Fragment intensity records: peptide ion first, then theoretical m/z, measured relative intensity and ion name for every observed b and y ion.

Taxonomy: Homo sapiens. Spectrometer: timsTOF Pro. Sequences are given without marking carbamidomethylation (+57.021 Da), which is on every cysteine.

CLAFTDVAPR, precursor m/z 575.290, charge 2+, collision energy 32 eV
m/z 274.122 (I 691) (b2)
m/z 345.159 (I 952) (b3)
m/z 442.277 (I 657) (y4)
m/z 492.228 (I 999) (b4)
m/z 557.304 (I 456) (y5)
m/z 658.352 (I 670) (y6)
m/z 805.420 (I 523) (y7)
m/z 876.457 (I 879) (y8)

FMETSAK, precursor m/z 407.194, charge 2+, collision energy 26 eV
m/z 218.150 (I 440) (y2)
m/z 305.182 (I 326) (y3)
m/z 406.230 (I 533) (y4)
m/z 535.272 (I 999) (y5)
m/z 666.313 (I 626) (y6)

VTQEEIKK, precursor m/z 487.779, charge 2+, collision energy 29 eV
m/z 275.208 (I 364) (y2)
m/z 329.182 (I 850) (b3)
m/z 388.292 (I 205) (y3)
m/z 517.334 (I 336) (y4)
m/z 587.267 (I 999) (b5)
m/z 646.377 (I 681) (y5)
m/z 774.436 (I 887) (y6)
m/z 875.483 (I 616) (y7)

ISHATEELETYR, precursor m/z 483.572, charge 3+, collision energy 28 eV
m/z 338.182 (I 886) (y2)
m/z 409.219 (I 739) (b4)
m/z 439.230 (I 715) (y3)
m/z 510.267 (I 358) (b5)
m/z 568.273 (I 999) (y4)
m/z 639.310 (I 833) (b6)
m/z 668.312 (I 44) (y11++)
m/z 681.357 (I 377) (y5)
m/z 768.352 (I 862) (b7)
m/z 810.399 (I 304) (y6)
m/z 881.436 (I 299) (b8)
m/z 1040.490 (I 269) (y8)